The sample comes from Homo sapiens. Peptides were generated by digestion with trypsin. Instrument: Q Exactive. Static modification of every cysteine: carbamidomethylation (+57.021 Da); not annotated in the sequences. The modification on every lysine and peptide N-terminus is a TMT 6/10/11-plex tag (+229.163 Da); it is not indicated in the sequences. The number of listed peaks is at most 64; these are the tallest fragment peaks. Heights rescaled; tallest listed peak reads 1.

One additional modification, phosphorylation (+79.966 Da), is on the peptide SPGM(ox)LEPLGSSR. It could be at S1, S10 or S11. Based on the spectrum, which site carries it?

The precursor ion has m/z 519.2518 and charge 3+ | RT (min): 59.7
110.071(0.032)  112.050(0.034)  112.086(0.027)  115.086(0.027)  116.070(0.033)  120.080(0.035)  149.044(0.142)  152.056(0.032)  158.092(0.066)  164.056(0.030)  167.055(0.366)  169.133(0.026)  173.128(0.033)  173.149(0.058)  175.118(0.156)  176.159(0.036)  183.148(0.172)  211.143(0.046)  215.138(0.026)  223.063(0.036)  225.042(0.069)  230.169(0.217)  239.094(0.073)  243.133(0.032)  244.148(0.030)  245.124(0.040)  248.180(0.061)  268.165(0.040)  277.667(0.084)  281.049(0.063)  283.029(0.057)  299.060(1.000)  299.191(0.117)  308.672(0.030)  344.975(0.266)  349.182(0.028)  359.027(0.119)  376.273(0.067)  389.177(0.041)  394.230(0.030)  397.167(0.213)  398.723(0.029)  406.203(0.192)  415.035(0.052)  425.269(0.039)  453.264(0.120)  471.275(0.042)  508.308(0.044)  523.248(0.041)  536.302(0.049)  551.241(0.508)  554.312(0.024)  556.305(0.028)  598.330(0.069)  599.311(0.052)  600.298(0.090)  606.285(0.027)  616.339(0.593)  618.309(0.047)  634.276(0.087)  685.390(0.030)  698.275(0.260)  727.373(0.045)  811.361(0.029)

The observation of b_3 at 551.241, y_6 at 616.339 and b_4 at 698.275 is consistent with S1 and inconsistent with S10. b_3 at 551.241, y_6 at 616.339 and b_4 at 698.275 can be explained by S1 but not by S11. Site assignment: S1 (S(ph)PGM(ox)LEPLGSSR).

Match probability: 0.99
Peak labels: 112.09 -> R-NH3 immonium | 158.09 -> y_1-NH3 | 175.12 -> y_1 | 230.17 -> intact tag | 245.12 -> y_2-NH3 | 268.17 -> int. PLG | 308.67 -> y_6^2+ | 349.18 -> y_3 | 389.18 -> y_4-NH3 | 397.17 -> b_1 | 406.20 -> y_4 | 453.26 -> b_3-H3PO4 | 523.25 -> a_3 | 551.24 -> b_3 | 598.33 -> y_6-H2O | 599.31 -> y_6-NH3 | 600.30 -> b_4-H3PO4 | 616.34 -> y_6 | 634.28 -> b_4-CH4SO | 698.28 -> b_4 | 727.37 -> y_7-H2O | 811.36 -> b_5